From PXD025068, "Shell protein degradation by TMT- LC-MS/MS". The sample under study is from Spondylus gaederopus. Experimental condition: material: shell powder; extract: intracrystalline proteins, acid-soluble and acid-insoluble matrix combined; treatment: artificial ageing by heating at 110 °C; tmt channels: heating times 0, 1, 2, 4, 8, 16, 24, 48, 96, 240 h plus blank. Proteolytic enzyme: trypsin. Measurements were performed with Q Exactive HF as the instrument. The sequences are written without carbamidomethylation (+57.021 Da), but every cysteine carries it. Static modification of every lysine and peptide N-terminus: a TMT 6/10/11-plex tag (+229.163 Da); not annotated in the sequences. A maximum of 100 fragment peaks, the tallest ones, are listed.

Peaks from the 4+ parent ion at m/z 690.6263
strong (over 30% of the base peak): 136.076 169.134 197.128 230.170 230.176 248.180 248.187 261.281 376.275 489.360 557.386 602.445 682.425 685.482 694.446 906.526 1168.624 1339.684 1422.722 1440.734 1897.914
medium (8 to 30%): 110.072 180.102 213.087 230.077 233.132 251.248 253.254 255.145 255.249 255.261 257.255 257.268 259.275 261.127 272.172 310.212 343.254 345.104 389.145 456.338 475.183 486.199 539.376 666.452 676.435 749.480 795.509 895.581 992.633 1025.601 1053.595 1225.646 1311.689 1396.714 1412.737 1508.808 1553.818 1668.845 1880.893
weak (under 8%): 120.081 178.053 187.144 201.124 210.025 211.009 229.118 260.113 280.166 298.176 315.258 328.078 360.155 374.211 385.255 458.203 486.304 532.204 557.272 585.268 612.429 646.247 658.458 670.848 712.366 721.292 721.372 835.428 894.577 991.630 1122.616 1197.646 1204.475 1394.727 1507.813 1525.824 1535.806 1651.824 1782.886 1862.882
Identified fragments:
y1 376.275
y2 489.360
y3 602.445
y4 749.480
b1 343.254
b2 456.338
b3 557.386
b4 694.446
b6 906.526
b7 1053.595
b8 1168.624
b9 1225.646
b10 1339.684
b11 1440.734
b12 1553.818
b13 1668.845
b14 1782.886
b15 1897.914
y4-CH4SO 685.482
b3-H2O 539.376
b4-H2O 676.435
b11-H2O 1422.722
b12-H2O 1535.806
b13-NH3 1651.824
b15-NH3 1880.893
a1 315.258
a4 666.452
a7 1025.601
a9 1197.646
a10 1311.689
a11 1412.737
a12 1525.824
LD-CO internal 201.124
PN(deam) internal 213.087
LD internal 229.118
DN internal 230.077
IM(ox)-CO internal 233.132
IM(ox) internal 261.127
DND internal 345.104
PN(deam)F internal 360.155
IM(ox)L internal 374.211
PN(deam)FN(deam) internal 475.183
PN(deam)FN(deam)G internal 532.204
PN(deam)FN(deam)GN internal 646.247
imm H 110.072
imm F 120.081
whole tag 230.170
ID: IITHPN(deam)FN(deam)GNTLDNDIM(ox)LIK 98%
Mods: deamidation on N6, deamidation on N8 and oxidation on M17 | Molecular formula: C117[13C]8H201N27[15N]2O38S | Cleavages seen: 18 of 19 | Observed mass: 2758.476 Da